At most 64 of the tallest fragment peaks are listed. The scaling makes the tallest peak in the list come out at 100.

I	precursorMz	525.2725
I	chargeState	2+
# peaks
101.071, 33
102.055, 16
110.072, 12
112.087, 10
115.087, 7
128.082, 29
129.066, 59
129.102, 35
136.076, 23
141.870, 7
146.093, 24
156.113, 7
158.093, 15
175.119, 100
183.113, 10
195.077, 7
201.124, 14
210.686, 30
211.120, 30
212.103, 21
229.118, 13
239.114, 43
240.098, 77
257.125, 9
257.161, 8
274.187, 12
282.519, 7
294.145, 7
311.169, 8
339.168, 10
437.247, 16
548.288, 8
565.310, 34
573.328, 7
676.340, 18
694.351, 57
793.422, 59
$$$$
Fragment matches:
y1 +R 175.119
y2 +V 274.187
y3 +Y 437.247
y4 +Q 565.310
y5 +E 694.351
y6 +V 793.422
b2 +QQ 257.125
y1-NH3 158.093
y2-NH3 257.161
y4-NH3 548.288
y5-H2O 676.340
b2-H2O 239.114
b2-NH3 240.098
b3-NH3 339.168
a1 101.071
int(VE-CO) 201.124
int(VE) 229.118
imm. E 102.055
imm. R-NH3 112.087
imm. Y 136.076
Proposed peptide: QQVEQYVR (prob. 99%)
Formula: C45H72N14O15 | Theoretical neutral mass: 1048.5302 Da | Share of listed intensity explained: 65% | Bonds covered: 6 of 7 | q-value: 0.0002 | From protein: BON domain-containing protein (H16_A3577, Q0K5T6) | Protein positions: 115-122 | Taxon: Cupriavidus necator | Observed mass: 1048.530 Da

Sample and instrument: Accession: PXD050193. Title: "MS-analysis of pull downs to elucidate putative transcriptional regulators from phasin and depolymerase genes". The sample derives from Cupriavidus necator H16. Protease used: trypsin. The instrument used was Q Exactive HF. These are deconvoluted peaks, so an ion of higher charge, the precursor included, can appear at its 1+ m/z.